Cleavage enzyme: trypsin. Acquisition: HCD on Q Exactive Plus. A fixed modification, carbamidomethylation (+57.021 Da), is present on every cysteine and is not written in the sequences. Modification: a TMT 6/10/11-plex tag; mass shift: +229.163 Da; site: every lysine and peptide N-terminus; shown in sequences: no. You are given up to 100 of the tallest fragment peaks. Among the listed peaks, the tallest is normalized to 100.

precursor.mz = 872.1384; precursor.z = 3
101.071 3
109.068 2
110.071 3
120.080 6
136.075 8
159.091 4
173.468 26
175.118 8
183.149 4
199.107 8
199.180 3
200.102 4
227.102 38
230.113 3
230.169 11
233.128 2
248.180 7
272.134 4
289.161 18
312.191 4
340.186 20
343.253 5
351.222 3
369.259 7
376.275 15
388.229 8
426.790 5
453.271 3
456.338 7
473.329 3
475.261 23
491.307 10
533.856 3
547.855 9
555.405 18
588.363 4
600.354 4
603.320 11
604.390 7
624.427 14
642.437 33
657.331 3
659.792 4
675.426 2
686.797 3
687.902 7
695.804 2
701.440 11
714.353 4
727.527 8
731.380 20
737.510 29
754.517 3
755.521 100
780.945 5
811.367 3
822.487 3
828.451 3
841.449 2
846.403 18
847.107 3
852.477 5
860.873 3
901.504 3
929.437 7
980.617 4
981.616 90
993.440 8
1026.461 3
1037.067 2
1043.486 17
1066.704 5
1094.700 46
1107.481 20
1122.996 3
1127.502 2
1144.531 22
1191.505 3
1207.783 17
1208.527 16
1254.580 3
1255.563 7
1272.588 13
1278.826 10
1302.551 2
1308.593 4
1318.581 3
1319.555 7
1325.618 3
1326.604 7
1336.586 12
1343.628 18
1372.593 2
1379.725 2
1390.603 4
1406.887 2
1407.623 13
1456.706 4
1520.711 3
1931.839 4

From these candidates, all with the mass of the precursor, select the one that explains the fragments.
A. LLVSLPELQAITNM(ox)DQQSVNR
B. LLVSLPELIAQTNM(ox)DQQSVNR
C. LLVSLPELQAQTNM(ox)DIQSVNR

Candidate B, LLVSLPELIAQTNM(ox)DQQSVNR. Series b and y, matched ions: 19 for A, 23 for B and 13 for C.

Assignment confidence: firm, 99%
Fragment annotation:
755.521 → b5
981.616 → b7
1094.700 → b8
227.102 → int. PE
642.437 → b4
737.510 → b5-18
475.261 → y4
1144.531 → y10-64
731.380 → y6
340.186 → int. LPE
1107.481 → y9
555.405 → b3
289.161 → y2
1343.628 → y12-64
846.403 → y7
1043.486 → y9-64
1207.783 → b9
1208.527 → y10
624.427 → b4-18
1272.588 → y11-64
1407.623 → y12
1336.586 → y11
603.320 → y5
230.169 → cleaved tag
1278.826 → b10
175.118 → y1
727.527 → a5
993.440 → y8
199.107 → int. PE-28
388.229 → y3
456.338 → b2
929.437 → y8-64
1319.555 → y11-17
1066.704 → a8
343.253 → b1
200.102 → int. AQ
272.134 → y2-17
714.353 → y6-17
659.792 → y11-18^2
1390.603 → y12-17
1456.706 → y13-64
1191.505 → y10-17
230.113 → int. QT
453.271 → int. LPEL
1318.581 → y11-18
1520.711 → y13
101.071 → imm. Q
1406.887 → b11
695.804 → y12-17^2